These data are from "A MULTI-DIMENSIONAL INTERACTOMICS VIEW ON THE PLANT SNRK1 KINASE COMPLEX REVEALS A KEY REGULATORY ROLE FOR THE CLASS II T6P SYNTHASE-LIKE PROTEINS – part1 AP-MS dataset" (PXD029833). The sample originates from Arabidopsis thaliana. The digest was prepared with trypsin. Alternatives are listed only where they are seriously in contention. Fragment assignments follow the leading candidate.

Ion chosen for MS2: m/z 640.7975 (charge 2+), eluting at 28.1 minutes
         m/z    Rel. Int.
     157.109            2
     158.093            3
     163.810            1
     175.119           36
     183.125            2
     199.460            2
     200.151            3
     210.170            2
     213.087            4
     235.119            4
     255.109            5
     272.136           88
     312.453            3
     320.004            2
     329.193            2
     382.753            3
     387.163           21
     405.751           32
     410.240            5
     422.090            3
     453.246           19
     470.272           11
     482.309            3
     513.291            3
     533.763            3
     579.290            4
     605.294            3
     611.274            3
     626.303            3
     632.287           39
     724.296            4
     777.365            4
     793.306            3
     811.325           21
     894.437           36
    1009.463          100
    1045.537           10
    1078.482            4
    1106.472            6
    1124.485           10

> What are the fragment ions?
175.119  y(1)
470.272  y(4)
894.437  y(8)
1009.463  y(9)
1124.485  y(10)
272.136  b(2)
387.163  b(3)
724.296  b(6)
811.325  b(7)
1106.472  b(10)
157.109  y(1)-H2O
158.093  y(1)-NH3
453.246  y(4)-NH3
255.109  b(2)-NH3
793.306  b(7)-H2O
1078.482  a(10)
632.287  parent-NH3++

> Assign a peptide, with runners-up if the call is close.
RN(deam)DYSSSPPTR
Confidence: confident

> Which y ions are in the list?
y1, y4, y8, y9 and y10.

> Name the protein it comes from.
A_IG002N01.4 protein (A_IG002N01.4, O04604), residues 124 to 134 (shared; other genes: 6).

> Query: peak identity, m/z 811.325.
Ion: b(7). m/z: 811.325. Corresponds to the first 7 residues (RNDYSSS), charge 1+.

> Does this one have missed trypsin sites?
Total missed: 1 (after R1).